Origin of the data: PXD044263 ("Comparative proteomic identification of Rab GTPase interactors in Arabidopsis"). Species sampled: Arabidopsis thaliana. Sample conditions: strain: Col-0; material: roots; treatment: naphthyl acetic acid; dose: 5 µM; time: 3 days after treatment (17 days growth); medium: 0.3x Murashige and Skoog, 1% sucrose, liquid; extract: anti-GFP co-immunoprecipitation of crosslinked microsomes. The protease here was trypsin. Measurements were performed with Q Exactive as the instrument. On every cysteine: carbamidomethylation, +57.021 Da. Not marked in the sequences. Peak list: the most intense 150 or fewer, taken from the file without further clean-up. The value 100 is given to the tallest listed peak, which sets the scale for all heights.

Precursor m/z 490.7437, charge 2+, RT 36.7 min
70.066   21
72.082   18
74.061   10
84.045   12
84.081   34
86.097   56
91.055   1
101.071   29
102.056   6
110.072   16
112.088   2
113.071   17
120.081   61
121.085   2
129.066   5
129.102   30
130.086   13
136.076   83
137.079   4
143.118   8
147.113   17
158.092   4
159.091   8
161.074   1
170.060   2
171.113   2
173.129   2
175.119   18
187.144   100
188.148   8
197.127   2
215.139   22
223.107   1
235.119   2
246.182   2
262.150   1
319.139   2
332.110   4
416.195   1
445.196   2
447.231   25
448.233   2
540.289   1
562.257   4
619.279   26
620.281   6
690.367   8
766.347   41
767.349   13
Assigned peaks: 175.119: y1 +R; 262.150: y2 +S; 447.231: y4 +AN; 562.257: y5 +D; 619.279: y6 +G; 766.347: y7 +F; 215.139: b2 +TL; 158.092: y1-NH3; 197.127: b2-H2O; 74.061: a1; 187.144: a2; 86.097: Imm-L/I; 112.088: Imm-R-NH3; 120.081: Imm-F; 121.085: Imm-F M+1; 188.148: a2 M+1; 448.233: y4 M+1; 620.281: y6 M+1; 767.349: y7 M+1
Candidates, best first:
  TLFGDANSR (near certain)
Modified residues: none | Chemical formula: C41H65N13O15 | Calculated monoisotopic mass: 979.4723 Da | Precursor mass error: +0.5 ppm | Matched intensity: 53%